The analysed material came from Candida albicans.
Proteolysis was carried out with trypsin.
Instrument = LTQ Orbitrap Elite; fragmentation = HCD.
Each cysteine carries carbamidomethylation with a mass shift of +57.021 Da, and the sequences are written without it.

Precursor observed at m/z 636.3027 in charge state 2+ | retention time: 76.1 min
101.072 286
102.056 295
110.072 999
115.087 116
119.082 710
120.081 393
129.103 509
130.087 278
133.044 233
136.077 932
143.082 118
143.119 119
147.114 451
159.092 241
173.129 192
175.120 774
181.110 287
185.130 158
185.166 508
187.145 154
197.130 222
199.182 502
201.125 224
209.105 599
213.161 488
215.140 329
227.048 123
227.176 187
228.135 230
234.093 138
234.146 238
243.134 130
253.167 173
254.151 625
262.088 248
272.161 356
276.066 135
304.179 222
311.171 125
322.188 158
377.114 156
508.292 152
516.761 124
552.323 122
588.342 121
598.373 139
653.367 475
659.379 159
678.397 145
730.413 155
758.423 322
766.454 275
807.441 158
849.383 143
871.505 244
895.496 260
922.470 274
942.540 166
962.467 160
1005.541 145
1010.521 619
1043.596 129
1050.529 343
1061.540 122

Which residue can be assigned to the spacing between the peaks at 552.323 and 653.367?
Subtraction gives 101.044, which matches the residue mass of threonine (T) (101.048).

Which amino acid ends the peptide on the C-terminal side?
R = arginine.

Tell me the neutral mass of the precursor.
Multiplying (m/z − 1.00728) by 2 gives a neutral mass of 1270.591 Da.

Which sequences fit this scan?
TCDEITTYLR
Probability: 99%
Alternatives: none

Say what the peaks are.
Imm-Y at 136.08, y1 at 175.12, y8 at 1010.52, y5 at 653.37, Imm-E at 102.06, y6 at 766.45, y7 at 895.50, b2 at 262.09, Imm-C(cam) at 133.04, b3 at 377.11, a2 at 234.09, y4 at 552.32
Likely also present: LNTAIEQVVAGR (2+), giving b2 at 228.14, y7 at 758.42, y8 at 871.51, y9 at 942.54, y10 at 1043.60